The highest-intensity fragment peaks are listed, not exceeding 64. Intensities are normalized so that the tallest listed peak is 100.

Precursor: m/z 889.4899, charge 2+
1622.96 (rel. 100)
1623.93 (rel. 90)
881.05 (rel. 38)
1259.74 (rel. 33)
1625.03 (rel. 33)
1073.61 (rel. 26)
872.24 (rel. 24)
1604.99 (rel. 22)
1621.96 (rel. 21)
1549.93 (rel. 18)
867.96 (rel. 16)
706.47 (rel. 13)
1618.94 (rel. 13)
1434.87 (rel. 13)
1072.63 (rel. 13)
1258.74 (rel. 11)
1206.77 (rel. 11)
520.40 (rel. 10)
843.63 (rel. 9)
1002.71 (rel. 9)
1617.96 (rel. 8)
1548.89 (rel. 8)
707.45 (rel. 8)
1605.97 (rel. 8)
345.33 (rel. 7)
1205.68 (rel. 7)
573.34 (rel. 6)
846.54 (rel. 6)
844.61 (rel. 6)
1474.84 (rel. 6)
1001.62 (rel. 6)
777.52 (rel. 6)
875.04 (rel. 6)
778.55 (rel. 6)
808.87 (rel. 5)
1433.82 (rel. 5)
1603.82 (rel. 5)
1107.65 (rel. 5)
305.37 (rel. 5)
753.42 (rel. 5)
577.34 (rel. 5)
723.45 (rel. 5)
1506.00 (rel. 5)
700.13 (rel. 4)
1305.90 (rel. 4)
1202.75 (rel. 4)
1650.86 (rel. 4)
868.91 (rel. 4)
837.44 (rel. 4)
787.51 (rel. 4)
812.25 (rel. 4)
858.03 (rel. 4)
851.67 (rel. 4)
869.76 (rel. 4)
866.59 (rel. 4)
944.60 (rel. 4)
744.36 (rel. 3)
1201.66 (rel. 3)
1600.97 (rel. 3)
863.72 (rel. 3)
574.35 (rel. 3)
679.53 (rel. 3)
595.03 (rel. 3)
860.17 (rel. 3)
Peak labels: 706.47 b4 | 1072.63 y11 | 1258.74 y13 | 520.40 b2 | 843.63 y8 | 345.33 y3 | 1205.68 b10 | 573.34 y5 | 844.61 y8 isotope | 1001.62 y10 | 777.52 b5 | 1433.82 b12 | 1603.82 b14 | 577.34 b3 | 944.60 y9 | 1201.66 y12
First choice: SK(+304.21)GEAGTGNVVEAVR - secure
Modifications: a TMTpro tag on K2 | Calculated mass: 1776.9655 Da | Bond coverage: 9 of 14 | From protein: Pyridoxal 5'-phosphate synthase subunit PdxS (pdxS, A0A5P2D791) | Protein's organism: Streptomyces venezuelae | Precursor neutral mass: 1776.965 Da | Residues whose order the peaks leave open: S1-K2, G8-V10, V11-E12, A13-V14

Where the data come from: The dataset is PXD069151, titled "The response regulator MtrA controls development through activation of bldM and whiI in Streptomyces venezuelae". The sample was obtained from Streptomyces venezuelae. The study asks how the response regulator MtrA controls development in Streptomyces venezuelae, whose deletion mutant is bald on R2YE but sporulates on MYM agar. Wild-type and mtrA deletion strains were grown on MYM or R2YE (without glucose) agar and compared by TMT-multiplexed proteomics. Recorded for this sample: strain: NRRL B-65442; material: mycelium from agar colonies; time: 5 days; mixed channels: wild type and mtrA deletion, each on MYM agar and R2YE agar; genome: NZ_CP018074.1. Proteins were subjected to digestion with trypsin. How were the spectra acquired? On Orbitrap Eclipse, using CID. MS2 resolution: low (0.5 m/z tolerance).